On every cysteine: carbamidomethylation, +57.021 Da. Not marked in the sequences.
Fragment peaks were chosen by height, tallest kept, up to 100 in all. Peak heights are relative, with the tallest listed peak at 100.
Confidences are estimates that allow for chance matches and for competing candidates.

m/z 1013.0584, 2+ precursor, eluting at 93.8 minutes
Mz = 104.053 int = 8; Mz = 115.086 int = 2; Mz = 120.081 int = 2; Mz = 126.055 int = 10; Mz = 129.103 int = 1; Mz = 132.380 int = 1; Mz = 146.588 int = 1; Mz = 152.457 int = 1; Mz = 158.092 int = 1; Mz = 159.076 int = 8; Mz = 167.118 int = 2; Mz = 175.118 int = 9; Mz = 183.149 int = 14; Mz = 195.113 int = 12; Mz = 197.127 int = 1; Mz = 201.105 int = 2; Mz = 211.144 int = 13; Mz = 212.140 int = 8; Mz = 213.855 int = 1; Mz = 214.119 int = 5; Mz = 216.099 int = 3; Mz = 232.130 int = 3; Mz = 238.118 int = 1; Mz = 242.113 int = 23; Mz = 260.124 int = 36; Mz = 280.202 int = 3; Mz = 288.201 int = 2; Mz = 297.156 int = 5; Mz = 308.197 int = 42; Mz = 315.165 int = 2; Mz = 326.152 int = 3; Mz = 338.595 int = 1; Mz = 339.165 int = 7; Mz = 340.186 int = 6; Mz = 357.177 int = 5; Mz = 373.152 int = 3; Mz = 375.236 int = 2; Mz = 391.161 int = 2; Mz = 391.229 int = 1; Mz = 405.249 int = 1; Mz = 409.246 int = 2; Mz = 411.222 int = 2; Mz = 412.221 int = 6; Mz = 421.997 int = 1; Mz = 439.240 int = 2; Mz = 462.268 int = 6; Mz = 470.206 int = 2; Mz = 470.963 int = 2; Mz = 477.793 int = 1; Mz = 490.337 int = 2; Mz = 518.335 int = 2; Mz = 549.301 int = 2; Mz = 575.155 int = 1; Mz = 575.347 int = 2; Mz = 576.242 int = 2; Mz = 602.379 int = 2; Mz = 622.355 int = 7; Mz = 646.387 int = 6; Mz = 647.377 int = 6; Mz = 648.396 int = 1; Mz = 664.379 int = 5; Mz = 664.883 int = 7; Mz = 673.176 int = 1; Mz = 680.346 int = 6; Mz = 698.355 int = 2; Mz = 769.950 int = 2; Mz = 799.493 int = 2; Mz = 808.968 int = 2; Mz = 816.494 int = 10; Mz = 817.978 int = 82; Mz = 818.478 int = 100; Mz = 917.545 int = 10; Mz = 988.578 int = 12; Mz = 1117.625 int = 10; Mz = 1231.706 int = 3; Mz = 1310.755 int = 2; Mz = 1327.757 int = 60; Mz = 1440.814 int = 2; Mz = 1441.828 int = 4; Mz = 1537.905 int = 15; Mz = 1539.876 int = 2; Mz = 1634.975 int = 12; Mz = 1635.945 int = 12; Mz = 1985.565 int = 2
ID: TGTMPPLPLEATGLALSSLR, probability 99%
Calculated mass: 2024.0976 Da
Bonds covered: 15 of 19
From protein: Monocyte differentiation antigen CD14 (CD14, P08571)
Position in protein: 129-148
Species: Homo sapiens
Annotated peaks: 104.053: imm. M, 158.092: y1-NH3, 159.076: b2, 167.118: internal-PP-CO, 175.118: y1, 183.149: internal-PL-CO, 195.113: internal-PP, 211.144: internal-PL, 232.130: a3, 242.113: b3-H2O, 260.124: b3, 288.201: y2, 308.197: internal-PPL, 326.152: internal-MPP, 340.186: internal-PLE, 373.152: b4-H2O, 375.236: y3, 391.161: b4, 405.249: internal-PPLP, 411.222: internal-PLEA, 439.240: internal-MPPL, 462.268: y4, 470.206: b5-H2O, 518.335: internal-PPLPL, 575.347: y5, 646.387: y6, 647.377: internal-PPLPLE, 664.379: y13 2+, 664.883: y13 2+ 13C, 680.346: b7-H2O, 698.355: b7, 808.968: y16-H2O 2+, 816.494: y8, 817.978: y16 2+, 818.478: y16 2+ 13C, 917.545: y9, 988.578: y10, 1117.625: y11, 1327.757: y13, 1537.905: y15

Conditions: The sample originates from Homo sapiens. Fragmentation used: HCD.